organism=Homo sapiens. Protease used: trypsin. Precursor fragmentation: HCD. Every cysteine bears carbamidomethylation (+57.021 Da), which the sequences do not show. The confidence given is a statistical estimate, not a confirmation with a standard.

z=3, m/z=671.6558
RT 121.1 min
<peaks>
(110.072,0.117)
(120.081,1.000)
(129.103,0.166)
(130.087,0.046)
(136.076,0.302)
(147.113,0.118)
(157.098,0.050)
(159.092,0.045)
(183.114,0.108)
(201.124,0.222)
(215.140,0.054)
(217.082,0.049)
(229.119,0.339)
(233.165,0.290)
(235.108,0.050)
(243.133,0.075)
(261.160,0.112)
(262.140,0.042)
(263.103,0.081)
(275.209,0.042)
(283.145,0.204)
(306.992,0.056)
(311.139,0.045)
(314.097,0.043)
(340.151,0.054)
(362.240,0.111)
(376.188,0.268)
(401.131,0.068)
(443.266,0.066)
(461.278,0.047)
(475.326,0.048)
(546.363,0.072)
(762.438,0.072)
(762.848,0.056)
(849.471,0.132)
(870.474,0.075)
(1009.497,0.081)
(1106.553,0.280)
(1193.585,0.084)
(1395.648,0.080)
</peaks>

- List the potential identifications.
  #1 LDFIESDSPCSSEALSKK - high

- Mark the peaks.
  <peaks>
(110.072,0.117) [none]
(120.081,1.000) [immonium F]
(129.103,0.166) [y1-H2O+]
(130.087,0.046) [y1-NH3+]
(136.076,0.302) [none]
(147.113,0.118) [y1+]
(157.098,0.050) [none]
(159.092,0.045) [none]
(183.114,0.108) [none]
(201.124,0.222) [a2+]
(215.140,0.054) [internal IE-CO]
(217.082,0.049) [internal ES]
(229.119,0.339) [b2+]
(233.165,0.290) [internal FI-CO]
(235.108,0.050) [internal DF-CO]
(243.133,0.075) [internal IE]
(261.160,0.112) [internal FI]
(262.140,0.042) [none]
(263.103,0.081) [internal DF]
(275.209,0.042) [y2+]
(283.145,0.204) [none]
(306.992,0.056) [none]
(311.139,0.045) [none]
(314.097,0.043) [none]
(340.151,0.054) [none]
(362.240,0.111) [y3+]
(376.188,0.268) [b3+]
(401.131,0.068) [none]
(443.266,0.066) [none]
(461.278,0.047) [none]
(475.326,0.048) [y4+]
(546.363,0.072) [y5+]
(762.438,0.072) [y7+]
(762.848,0.056) [y14++]
(849.471,0.132) [y8+]
(870.474,0.075) [none]
(1009.497,0.081) [y9+]
(1106.553,0.280) [y10+]
(1193.585,0.084) [y11+]
(1395.648,0.080) [y13+]
</peaks>